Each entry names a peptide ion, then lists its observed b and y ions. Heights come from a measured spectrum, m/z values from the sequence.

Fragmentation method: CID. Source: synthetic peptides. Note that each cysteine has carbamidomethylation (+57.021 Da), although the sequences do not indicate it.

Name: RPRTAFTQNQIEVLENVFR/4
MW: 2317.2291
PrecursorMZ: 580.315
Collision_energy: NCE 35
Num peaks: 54
171.108 3 b4^3+
175.119 32 y1
205.635 3 b3^2+
211.132 16 y3^2+
243.810 17 b6^3+
254.161 7 b2
256.159 4 b4^2+
268.153 8 y4^2+
277.493 5 b7^3+
291.677 3 b5^2+
320.179 2 b8^3+
322.187 299 y2
332.674 19 y5^2+
358.193 33 b9^3+
365.211 22 b6^2+
389.216 167 y6^2+
400.879 268 b10^3+
410.262 8 b3
415.735 18 b7^2+
421.256 110 y3
438.574 454 b11^3+
438.751 454 y7^2+
479.764 98 b8^2+
481.588 607 b12^3+
503.272 99 y8^2+
511.310 38 b4
514.611 877 b13^3+
535.299 355 y4
536.786 157 b9^2+
552.306 876 b14^3+
600.815 705 b10^2+
623.843 35 y10^2+
633.334 182 b16^3+
657.357 431 b11^2+
664.341 629 y5
666.357 825 b17^3+
721.879 926 b12^2+
729.415 59 b6
744.894 40 y12^2+
771.413 999 b13^2+
777.425 346 y6
827.955 225 b14^2+
868.952 3 y14^2+
876.494 168 y7
904.471 2 y15^2+
949.498 142 b16^2+
954.994 4 y16^2+
958.522 3 b8
1005.536 209 y8
1033.045 4 y17^2+
1072.565 1 b9
1072.566 1 b18^2+
1118.620 16 y9
1200.623 1 b10

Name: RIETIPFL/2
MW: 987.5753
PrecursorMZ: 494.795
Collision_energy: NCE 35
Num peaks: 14
270.192 1 b2
279.170 6 y2
307.187 2 b5^2+
355.713 82 b6^2+
376.223 913 y3
399.235 6 b3
429.248 76 b7^2+
489.307 2 y4
500.283 1 b4
590.355 3 y5
613.367 999 b5
710.420 5 b6
719.397 1 y6
857.488 101 b7

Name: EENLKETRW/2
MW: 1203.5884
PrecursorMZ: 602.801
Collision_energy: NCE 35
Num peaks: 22
205.097 30 y1
259.092 73 b2
296.148 1 y4^2+
360.195 54 y5^2+
361.198 106 y2
372.182 27 b6^2+
373.135 183 b3
416.737 69 y6^2+
462.246 999 y3
473.759 751 y7^2+
486.219 125 b4
500.757 906 b8^2+
538.280 470 y8^2+
591.289 714 y4
614.314 30 b5
719.383 916 y5
743.357 252 b6
832.468 195 y6
844.405 21 b7
946.510 119 y7
1000.506 40 b8
1075.553 3 y8